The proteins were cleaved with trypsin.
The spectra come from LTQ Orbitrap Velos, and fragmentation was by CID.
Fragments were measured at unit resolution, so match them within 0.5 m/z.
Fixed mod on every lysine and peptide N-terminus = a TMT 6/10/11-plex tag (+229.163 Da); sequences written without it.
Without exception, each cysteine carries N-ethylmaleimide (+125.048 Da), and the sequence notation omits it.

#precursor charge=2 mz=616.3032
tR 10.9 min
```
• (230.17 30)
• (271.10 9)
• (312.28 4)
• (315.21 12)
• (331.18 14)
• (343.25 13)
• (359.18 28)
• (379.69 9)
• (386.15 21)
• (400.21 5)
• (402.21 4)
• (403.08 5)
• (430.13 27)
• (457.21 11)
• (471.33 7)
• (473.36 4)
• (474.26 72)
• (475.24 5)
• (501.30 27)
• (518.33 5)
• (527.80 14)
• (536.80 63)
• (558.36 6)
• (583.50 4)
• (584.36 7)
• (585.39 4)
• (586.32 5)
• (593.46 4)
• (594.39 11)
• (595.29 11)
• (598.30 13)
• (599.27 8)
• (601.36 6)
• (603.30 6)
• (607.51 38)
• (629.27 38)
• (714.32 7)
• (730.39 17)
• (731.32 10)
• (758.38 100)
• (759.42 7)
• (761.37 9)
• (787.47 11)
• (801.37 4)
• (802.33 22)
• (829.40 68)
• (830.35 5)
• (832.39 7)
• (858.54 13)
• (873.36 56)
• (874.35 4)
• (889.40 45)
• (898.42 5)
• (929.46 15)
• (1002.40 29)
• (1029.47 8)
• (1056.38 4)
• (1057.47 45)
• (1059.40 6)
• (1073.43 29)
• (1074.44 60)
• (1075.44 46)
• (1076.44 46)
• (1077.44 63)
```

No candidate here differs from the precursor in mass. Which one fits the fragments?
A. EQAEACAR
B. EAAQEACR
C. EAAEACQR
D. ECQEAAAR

EAAQEACR (B). Matched b and y ions stand at 6 for A, 13 for B, 8 for C and 3 for D.

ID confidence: 99%
Explained peaks: b5 = 758.38, y3 = 474.26, b6 = 829.40, y7 = 873.36, b7 = 1057.47, precursor-H2O++ = 607.51, b4 = 629.27, b1 = 359.18, b3 = 501.30, b2 = 430.13, y6 = 802.33, y2-NH3 = 386.15, a5 = 730.39, a1 = 331.18, y3-NH3 = 457.21, y5 = 731.32, a7 = 1029.47, y5-NH3 = 714.32, b5 iso1 = 759.42, y4 = 603.30, a4 = 601.36, y2 = 403.08, b6 iso1 = 830.35, y3 iso1 = 475.24, y7 iso1 = 874.35, a6 = 801.37, a2 = 402.21, a3 = 473.36